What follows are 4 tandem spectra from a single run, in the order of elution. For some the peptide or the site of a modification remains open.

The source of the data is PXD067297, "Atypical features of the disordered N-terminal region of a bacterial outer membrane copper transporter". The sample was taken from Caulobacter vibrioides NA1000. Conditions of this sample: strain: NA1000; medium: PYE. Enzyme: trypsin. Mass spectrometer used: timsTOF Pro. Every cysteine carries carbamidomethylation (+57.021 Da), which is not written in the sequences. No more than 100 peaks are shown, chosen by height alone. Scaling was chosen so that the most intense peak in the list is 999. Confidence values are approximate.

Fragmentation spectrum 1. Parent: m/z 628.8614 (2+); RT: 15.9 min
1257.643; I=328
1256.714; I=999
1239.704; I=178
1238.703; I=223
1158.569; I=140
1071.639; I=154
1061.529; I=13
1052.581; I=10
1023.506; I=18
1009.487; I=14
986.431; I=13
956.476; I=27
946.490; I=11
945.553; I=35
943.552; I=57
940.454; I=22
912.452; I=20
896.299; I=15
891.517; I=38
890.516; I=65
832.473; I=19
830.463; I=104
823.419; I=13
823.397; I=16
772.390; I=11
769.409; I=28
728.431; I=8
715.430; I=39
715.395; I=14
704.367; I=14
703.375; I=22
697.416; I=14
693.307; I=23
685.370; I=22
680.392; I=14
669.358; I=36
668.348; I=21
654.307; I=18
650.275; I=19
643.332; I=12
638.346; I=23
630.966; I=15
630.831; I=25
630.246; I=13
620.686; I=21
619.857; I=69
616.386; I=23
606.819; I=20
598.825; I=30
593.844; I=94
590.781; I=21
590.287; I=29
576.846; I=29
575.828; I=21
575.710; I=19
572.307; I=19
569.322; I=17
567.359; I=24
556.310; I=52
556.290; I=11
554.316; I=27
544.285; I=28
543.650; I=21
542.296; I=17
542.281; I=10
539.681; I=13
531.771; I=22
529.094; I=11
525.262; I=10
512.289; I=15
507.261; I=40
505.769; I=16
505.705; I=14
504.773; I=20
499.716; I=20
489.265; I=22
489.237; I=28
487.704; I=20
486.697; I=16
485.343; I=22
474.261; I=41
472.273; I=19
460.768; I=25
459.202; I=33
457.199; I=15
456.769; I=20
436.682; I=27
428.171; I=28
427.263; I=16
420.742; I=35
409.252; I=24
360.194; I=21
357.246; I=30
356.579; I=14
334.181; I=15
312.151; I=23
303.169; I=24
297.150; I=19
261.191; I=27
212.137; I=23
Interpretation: ANKLDTEKPLK (0.99)
Chemical formula: C55H97N15O18
Precursor error: -4.3 ppm
Backbone bonds with an ion: 7 of 10
Order not fixed by the main ion series: A1-N2, P9-K11
Identified fragments: y3 = 357.246 | y4 = 485.343 | y6 = 715.430 | y7 = 830.463 | y8 = 943.552 | y8^2+ = 472.273 | y9 = 1071.639 | b4 = 427.263 | b5 = 542.296 | b6 = 643.332 | b7 = 772.390 | y6-18 = 697.416 | b3-17 = 297.150 | b4-18 = 409.252 | b5-17 = 525.262 | precursor-18^2+ = 619.857 | precursor = 1256.714

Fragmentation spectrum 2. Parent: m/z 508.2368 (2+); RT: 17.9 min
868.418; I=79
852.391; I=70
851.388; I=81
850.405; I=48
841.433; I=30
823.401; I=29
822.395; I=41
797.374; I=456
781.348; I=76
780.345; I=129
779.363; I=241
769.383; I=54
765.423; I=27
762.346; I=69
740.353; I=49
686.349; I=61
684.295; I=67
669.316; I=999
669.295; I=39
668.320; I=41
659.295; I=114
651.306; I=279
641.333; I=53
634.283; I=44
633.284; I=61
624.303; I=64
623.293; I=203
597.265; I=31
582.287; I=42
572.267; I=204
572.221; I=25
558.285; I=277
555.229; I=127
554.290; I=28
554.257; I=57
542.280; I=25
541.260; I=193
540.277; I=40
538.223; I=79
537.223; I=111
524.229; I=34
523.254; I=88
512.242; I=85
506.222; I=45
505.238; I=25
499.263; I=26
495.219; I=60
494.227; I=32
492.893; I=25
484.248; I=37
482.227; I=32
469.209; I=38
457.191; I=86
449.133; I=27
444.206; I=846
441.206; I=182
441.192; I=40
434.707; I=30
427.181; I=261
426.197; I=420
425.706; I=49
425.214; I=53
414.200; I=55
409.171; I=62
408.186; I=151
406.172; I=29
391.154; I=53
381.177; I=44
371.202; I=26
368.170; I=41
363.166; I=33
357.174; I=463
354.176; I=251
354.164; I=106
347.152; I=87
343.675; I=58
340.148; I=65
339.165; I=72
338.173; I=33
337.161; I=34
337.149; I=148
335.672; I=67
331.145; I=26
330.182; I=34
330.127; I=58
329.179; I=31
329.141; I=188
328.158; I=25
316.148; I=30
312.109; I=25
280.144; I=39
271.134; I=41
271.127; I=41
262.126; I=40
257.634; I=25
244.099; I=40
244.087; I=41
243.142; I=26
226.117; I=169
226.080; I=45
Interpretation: QDISPQQAE (0.99)
Chemical formula: C41H66N12O18
Precursor error: -2.7 ppm
Backbone bonds with an ion: 7 of 8
Order not fixed by the main ion series: Q1-D2
Identified fragments: y3 = 347.152 | y5 = 572.267 | y6 = 659.295 | b2 = 244.087 | b3 = 357.174 | b4 = 444.206 | b5 = 541.260 | b6 = 669.316 | b7 = 797.374 | b8 = 868.418 | y3-18 = 329.141 | y3-17 = 330.127 | y5-18 = 554.257 | y5-17 = 555.229 | b2-18 = 226.080 | b3-18 = 339.165 | b3-17 = 340.148 | b4-18 = 426.197 | b4-17 = 427.181 | b5-18 = 523.254 | b5-17 = 524.229 | b6-18 = 651.306 | b7-18 = 779.363 | b7-17 = 780.345 | b8-18 = 850.405 | b8-17 = 851.388 | a3 = 329.179 | a7 = 769.383 | int(PQ) = 226.117 | int(DIS) = 316.148 | int(QQA) = 328.158 | int(PQQ) = 354.176 | int(PQQA) = 425.214 | int(SPQQ) = 441.206 | b7-17 13C = 781.348 | b8-17 13C = 852.391

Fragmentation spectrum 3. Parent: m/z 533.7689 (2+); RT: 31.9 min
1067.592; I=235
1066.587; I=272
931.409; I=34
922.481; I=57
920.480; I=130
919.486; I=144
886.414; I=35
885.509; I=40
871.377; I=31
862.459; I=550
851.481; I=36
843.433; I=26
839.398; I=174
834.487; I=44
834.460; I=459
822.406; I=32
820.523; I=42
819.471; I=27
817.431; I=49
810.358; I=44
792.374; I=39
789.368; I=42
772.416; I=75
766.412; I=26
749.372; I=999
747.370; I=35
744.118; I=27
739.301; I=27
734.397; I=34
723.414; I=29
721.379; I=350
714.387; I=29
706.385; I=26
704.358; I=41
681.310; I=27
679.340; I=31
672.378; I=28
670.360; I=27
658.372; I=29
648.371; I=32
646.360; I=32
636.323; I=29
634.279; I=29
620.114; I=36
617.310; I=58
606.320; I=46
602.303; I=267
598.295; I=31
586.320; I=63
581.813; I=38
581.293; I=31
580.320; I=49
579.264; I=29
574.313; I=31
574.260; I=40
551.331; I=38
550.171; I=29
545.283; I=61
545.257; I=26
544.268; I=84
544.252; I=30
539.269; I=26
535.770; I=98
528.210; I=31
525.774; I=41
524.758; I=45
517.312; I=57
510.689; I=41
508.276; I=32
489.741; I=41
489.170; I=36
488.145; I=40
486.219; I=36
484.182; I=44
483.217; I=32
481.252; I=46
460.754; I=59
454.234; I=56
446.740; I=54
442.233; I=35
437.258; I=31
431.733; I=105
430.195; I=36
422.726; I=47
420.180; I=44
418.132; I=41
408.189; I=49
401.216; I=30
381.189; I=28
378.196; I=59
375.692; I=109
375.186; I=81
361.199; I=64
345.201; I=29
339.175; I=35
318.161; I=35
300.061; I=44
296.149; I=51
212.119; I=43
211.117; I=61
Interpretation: ARPGYGFLGE (0.98)
Chemical formula: C49H71N13O14
Precursor error: -1.0 ppm
Backbone bonds with an ion: 6 of 9
Order not fixed by the main ion series: A1-R2, P3-Y5
Identified fragments: y3 = 318.161 | y8 = 839.398 | b5 = 545.283 | b6 = 602.303 | b7 = 749.372 | b7^2+ = 375.186 | b8 = 862.459 | b8^2+ = 431.733 | b9 = 919.486 | y9-17^2+ = 489.741 | b2-17 = 211.117 | b8-18^2+ = 422.726 | a6 = 574.313 | a7 = 721.379 | a8 = 834.460 | precursor-18^2+ = 524.758

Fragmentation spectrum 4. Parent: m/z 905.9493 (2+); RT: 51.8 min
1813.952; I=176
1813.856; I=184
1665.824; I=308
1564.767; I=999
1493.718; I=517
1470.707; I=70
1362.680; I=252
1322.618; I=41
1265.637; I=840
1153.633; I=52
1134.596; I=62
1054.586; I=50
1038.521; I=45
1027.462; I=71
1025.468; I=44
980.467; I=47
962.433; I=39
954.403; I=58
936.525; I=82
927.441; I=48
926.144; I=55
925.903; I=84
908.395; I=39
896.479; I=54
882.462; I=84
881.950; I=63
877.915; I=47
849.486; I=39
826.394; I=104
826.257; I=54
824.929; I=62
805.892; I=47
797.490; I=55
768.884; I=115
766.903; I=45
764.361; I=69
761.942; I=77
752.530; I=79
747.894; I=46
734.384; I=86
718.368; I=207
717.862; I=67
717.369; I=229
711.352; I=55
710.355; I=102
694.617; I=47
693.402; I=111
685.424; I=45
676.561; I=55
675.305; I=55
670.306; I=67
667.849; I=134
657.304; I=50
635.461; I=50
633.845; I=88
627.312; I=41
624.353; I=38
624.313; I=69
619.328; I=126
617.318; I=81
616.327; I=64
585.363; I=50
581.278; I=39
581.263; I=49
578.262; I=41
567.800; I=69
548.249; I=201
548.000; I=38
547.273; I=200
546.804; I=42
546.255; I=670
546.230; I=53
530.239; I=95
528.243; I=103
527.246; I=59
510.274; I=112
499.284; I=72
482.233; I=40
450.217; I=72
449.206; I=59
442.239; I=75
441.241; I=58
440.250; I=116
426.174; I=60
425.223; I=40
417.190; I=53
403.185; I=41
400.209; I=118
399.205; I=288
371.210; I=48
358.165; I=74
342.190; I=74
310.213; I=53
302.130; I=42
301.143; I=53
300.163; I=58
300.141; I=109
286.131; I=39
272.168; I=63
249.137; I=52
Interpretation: MPIVMITGHGDIPMAVE (0.40)
Identified fragments: y4 = 449.206 | y5 = 546.255 | y10 = 1025.468 | b3 = 342.190 | b12 = 1265.637 | b13 = 1362.680 | b14 = 1493.718 | b15 = 1564.767 | y5-18 = 528.243 | b12-18^2+ = 624.313 | int(PIV) = 310.213 | int(PMAV) = 399.205 | int(PMAV) 13C = 400.209